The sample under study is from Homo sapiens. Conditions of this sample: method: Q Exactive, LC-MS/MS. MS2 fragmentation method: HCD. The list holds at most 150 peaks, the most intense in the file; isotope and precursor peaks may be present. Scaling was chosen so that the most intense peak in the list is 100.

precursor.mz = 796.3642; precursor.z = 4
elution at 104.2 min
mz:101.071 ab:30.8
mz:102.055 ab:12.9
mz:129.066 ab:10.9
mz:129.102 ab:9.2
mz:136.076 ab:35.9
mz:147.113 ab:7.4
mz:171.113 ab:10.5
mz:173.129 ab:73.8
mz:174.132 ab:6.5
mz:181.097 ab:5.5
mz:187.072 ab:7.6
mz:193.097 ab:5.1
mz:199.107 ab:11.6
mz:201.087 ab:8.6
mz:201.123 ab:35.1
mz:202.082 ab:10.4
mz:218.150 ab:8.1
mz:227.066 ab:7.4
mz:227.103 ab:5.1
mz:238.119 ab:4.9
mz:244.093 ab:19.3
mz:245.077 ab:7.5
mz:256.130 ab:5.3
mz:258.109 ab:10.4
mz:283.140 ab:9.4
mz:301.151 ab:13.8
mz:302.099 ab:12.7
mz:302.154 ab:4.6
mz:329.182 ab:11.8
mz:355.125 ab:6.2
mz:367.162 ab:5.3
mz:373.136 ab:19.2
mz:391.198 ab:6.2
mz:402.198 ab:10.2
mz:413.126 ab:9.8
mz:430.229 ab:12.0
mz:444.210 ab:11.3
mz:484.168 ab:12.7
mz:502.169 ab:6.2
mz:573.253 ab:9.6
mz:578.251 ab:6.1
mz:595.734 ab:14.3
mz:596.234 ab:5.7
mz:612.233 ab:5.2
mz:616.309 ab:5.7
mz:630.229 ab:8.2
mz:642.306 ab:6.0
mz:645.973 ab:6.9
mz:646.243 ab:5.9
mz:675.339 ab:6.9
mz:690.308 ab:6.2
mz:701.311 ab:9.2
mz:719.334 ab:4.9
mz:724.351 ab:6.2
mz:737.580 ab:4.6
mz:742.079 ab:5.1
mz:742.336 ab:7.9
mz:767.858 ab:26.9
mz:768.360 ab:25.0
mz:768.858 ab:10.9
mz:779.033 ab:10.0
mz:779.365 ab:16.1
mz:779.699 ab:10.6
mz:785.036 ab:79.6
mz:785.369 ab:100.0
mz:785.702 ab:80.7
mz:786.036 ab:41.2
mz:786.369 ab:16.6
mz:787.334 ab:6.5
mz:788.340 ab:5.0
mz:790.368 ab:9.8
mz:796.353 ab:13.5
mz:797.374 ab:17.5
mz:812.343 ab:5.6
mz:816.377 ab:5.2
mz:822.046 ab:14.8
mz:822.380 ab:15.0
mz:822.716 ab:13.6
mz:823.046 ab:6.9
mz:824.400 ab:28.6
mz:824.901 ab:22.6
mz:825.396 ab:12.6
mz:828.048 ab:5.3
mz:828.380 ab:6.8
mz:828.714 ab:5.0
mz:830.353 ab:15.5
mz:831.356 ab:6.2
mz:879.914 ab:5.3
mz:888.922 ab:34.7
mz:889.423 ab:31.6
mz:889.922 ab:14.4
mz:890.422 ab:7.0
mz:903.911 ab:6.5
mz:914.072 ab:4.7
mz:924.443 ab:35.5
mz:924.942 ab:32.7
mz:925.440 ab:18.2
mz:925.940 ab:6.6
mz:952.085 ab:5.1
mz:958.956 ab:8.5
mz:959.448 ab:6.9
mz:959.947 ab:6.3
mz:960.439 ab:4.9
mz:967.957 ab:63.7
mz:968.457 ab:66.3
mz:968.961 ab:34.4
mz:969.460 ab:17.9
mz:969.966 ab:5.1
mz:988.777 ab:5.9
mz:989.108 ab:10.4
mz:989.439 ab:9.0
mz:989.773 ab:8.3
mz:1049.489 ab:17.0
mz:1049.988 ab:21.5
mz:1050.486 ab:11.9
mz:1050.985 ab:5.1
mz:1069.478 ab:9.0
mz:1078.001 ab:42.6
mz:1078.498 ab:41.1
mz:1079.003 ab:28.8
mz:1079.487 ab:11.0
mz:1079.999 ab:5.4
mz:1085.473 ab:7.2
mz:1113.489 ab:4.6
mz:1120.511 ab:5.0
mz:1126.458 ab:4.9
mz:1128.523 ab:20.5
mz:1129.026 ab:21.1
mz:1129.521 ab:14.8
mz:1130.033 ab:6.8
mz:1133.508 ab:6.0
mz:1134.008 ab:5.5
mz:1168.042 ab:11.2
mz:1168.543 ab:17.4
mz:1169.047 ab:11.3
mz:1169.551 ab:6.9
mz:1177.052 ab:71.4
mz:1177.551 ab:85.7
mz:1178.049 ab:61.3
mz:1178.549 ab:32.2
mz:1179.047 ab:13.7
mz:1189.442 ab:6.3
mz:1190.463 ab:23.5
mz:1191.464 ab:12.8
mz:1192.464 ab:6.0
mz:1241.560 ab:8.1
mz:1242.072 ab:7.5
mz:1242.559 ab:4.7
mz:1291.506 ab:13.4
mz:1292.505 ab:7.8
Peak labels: y1 (147.11), y5 (675.34), y6 (790.37), y10 2+ (616.31), y13 2+ (767.86), y14 2+ (824.40), y15 2+ (888.92), y16 2+ (924.44), y17 2+ (967.96), y18 2+ (1049.49), y19 2+ (1078.00), y20 2+ (1128.52), y21 2+ (1177.05), y21 3+ (785.04), y22 2+ (1241.56), y22 3+ (828.05), y26 3+ (952.09), b2 (201.12), b3 (329.18), b4 (444.21), b5 (573.25), b7 (701.31), b8 (830.35), b11 (1085.47), y1-H2O (129.10), y15-H2O 2+ (879.91), y17-H2O 2+ (958.96), y19-NH3 2+ (1069.48), y21-H2O 2+ (1168.04), y21-NH3 2+ (1168.54), b8-H2O (812.34), a2 (173.13), GA internal (129.07), GI internal (171.11), PT-H2O internal (181.10), EG internal (187.07), PT internal (199.11), AE internal (201.09), DE-H2O internal (227.07), EP internal (227.10), PTG-H2O internal (238.12), QD internal (244.09), DE internal (245.08), PTG internal (256.13), EGA internal (258.11), DEG internal (302.10), QDE-H2O internal (355.13), QDE internal (373.14), immonium Q (101.07), immonium E (102.06), immonium Y (136.08), a2 iso1 (174.13), y13 2+ iso1 (768.36), y13 2+ iso2 (768.86), y21 3+ iso1 (785.37), y21 3+ iso2 (785.70), y21 3+ iso3 (786.04), y14 2+ iso1 (824.90), y14 2+ iso2 (825.40), y22 3+ iso1 (828.38), y22 3+ iso2 (828.71), b8 iso1 (831.36), y15 2+ iso1 (889.42), y15 2+ iso2 (889.92), y15 2+ iso3 (890.42), y16 2+ iso1 (924.94), y16 2+ iso2 (925.44), y16 2+ iso3 (925.94), y17 2+ iso1 (968.46), y17 2+ iso2 (968.96), y17 2+ iso3 (969.46), y18 2+ iso1 (1049.99), y18 2+ iso2 (1050.49), y18 2+ iso3 (1050.99), y19 2+ iso1 (1078.50), y19 2+ iso2 (1079.00), y20 2+ iso1 (1129.03), y20 2+ iso2 (1129.52), y21-NH3 2+ iso1 (1169.05), y21-NH3 2+ iso2 (1169.55), y21 2+ iso1 (1177.55), y21 2+ iso2 (1178.05), y21 2+ iso3 (1178.55), y22 2+ iso1 (1242.07)
Best hit: SLQDEGAEPTGYSAELSSEGIRDDRNEEK 99%
PTMs: none
Mass error: -0.2 ppm
Bond coverage: 18 of 28
From protein: Ezrin (EZR, P15311)
Observed mass: 3181.428 Da